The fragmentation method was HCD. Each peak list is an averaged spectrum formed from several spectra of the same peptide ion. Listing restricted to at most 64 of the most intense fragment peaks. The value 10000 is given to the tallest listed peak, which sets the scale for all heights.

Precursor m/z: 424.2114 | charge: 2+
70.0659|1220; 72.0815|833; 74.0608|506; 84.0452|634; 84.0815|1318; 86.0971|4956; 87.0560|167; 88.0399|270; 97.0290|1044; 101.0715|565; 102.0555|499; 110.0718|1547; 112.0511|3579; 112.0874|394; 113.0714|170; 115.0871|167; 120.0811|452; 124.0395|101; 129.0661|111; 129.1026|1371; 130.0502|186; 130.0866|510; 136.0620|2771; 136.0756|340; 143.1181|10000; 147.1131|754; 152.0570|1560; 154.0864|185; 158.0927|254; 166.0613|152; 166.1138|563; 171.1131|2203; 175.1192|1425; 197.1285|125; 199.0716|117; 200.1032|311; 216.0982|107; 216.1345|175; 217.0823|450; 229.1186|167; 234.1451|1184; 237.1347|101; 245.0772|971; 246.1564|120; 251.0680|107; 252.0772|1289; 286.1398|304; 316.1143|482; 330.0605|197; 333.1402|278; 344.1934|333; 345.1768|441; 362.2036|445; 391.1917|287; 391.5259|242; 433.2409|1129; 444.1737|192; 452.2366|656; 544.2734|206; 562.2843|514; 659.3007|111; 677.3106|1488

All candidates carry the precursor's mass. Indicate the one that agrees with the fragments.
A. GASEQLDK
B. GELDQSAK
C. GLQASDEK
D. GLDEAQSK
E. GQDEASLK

GLDEAQSK, option D. Matched fragment ions of the b and y series: 3 for A, 2 for B, 4 for C, 8 for D and 1 for E.

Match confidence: very high, 99%
Assignments:
- y1, 147.1131
- y2, 234.1451
- y3, 362.2036
- y4, 433.2409
- y5, 562.2843
- y6, 677.3106
- b2, 171.1131
- b3, 286.1398
- y1-H2O, 129.1026
- y1-NH3, 130.0866
- y2-H2O, 216.1345
- y3-H2O, 344.1934
- y3-NH3, 345.1768
- y5-H2O, 544.2734
- y6-H2O, 659.3007
- a2, 143.1181
- int AQ, 200.1032
- int QS, 216.0982
- int DE-CO, 217.0823
- int LD, 229.1186
- int DE, 245.0772
- int DEA, 316.1143
- int DEAQ, 444.1737
- imm(E-H2O), 84.0452
- imm(K-NH3), 84.0815
- imm(L/I), 86.0971
- imm(D), 88.0399
- imm(Q), 101.0715
- imm(E), 102.0555